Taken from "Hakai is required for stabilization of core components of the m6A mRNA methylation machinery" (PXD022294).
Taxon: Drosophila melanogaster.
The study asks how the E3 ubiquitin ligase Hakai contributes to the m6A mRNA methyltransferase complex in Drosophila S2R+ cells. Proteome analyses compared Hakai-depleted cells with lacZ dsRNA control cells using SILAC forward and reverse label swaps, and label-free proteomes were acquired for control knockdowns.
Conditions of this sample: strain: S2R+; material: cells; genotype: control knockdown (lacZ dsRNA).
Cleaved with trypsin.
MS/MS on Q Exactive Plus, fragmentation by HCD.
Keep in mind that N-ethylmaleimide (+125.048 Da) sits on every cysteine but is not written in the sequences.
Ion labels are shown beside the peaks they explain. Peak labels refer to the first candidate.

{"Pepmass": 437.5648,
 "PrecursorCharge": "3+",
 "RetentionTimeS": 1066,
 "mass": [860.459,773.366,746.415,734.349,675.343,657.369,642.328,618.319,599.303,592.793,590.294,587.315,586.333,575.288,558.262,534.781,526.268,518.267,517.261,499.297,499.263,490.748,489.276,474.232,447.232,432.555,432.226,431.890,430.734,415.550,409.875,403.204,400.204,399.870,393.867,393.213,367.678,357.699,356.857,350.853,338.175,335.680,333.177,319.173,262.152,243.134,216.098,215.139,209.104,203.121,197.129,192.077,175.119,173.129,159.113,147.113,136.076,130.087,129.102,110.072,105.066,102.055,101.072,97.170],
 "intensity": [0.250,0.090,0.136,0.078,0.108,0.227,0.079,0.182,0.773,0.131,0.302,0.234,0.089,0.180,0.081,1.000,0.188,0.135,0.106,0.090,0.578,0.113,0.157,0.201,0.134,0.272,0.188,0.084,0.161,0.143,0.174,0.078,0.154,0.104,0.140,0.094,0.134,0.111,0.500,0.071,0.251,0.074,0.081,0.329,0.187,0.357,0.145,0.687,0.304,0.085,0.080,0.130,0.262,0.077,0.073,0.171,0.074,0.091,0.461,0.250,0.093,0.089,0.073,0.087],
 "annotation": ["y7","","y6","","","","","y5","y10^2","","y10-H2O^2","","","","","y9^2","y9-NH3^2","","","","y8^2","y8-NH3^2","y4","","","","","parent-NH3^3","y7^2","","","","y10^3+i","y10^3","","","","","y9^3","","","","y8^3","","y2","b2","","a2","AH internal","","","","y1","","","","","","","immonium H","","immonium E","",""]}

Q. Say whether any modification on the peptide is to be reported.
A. No, there is none to report.

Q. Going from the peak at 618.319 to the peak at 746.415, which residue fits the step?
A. The distance between the peaks is 128.096, which fits the residue mass of lysine (K), 128.095.

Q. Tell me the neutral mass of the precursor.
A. Multiplying (m/z − 1.00728) by 3 gives a neutral mass of 1309.673 Da.

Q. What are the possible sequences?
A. LEAHNKENISR, 0.99